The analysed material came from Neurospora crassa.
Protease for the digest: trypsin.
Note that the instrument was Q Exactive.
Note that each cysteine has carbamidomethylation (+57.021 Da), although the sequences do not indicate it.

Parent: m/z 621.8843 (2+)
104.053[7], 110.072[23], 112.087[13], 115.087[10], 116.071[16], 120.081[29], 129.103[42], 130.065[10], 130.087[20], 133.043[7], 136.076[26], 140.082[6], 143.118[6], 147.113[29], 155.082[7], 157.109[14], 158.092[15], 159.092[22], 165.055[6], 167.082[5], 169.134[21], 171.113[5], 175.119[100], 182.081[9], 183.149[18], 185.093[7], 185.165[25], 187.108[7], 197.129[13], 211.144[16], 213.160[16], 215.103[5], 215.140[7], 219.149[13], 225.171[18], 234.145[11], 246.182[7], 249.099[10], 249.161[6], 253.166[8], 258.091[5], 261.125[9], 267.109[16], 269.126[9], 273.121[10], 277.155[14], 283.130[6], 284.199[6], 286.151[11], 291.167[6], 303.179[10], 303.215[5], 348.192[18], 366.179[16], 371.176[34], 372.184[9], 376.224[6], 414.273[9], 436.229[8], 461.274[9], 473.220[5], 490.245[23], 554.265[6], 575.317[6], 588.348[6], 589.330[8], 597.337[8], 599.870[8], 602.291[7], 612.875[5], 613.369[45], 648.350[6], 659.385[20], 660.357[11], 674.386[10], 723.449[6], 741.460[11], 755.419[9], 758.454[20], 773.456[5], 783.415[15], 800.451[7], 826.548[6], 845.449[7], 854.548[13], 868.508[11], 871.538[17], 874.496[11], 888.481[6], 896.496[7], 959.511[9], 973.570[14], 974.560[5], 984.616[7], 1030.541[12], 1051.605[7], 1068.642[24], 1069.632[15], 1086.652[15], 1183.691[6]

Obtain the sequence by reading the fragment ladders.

The neutral mass is 1241.754 Da for the 2+ precursor at m/z 621.8843.

The y-ion series, read from the C-terminus, with a start of 19.018 (water plus a proton):
y1 175.119: +156.101 = R
y? 674.386: +499.267 = a stretch that the mass alone does not identify
y? 773.456: +99.070 = V
y? 874.496: +101.040 = T
y? 973.570: +99.074 = V
y? 1086.652: +113.082 = L/I
Remaining mass between the last y ion and MH+: 156.11 = R

b series | from N-terminus | start H+ (1.007):
b? 741.460: +740.453 = a stretch that the mass alone does not identify
b? 854.548: +113.088 = L/I
b? 1068.642: +214.094 = tentatively D + V, order unknown
MH+ less water exceeds the last b ion by 156.11, corresponding to R

Between the cleavages of b 741.460 and y 674.386, by the precursor mass: 172.08 = tentatively A + T, order unknown

Partial sequence: RLVTV<172.08>L<214.094>R. Each L may be isoleucine.

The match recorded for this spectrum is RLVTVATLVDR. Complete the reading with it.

172.08 Da is AT, whose residues add up to 172.085.
214.094 Da is VD, whose residues add up to 214.095.
Total: 1241.746 Da calculated, 1241.754 Da from the precursor.

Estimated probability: 99%
Ion assignments: 112.09 = Imm-R-NH3; 157.11 = y1-H2O; 158.09 = y1-NH3; 175.12 = y1; 253.17 = b2-NH3; 273.12 = y2-NH3; 372.18 = y3-NH3; 612.88 = precursor-H2O²⁺; 613.37 = precursor-NH3²⁺; 674.39 = y6; 723.45 = b7-H2O; 741.46 = b7; 773.46 = y7; 826.55 = a8; 854.55 = b8; 874.50 = y8; 973.57 = y9; 1051.61 = b10-NH3; 1068.64 = b10; 1069.63 = y10-NH3; 1086.65 = y10